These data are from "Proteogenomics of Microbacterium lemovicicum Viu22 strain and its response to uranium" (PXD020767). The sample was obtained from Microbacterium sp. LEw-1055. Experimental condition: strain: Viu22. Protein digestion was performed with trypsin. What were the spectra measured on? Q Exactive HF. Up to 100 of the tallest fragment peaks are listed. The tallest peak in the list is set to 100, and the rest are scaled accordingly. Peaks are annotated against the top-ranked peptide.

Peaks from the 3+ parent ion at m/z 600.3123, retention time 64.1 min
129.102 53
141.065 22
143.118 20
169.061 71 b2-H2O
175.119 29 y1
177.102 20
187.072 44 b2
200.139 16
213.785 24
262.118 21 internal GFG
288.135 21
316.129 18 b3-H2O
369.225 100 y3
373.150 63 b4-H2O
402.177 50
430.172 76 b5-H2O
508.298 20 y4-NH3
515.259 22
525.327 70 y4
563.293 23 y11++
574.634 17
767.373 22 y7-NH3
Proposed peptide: EGFGGILGVGQGSDRPPR [0.90]
Elemental formula: C77H123N25O25
Backbone bonds with an ion: 5 of 17
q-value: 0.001
Observed mass: 1797.915 Da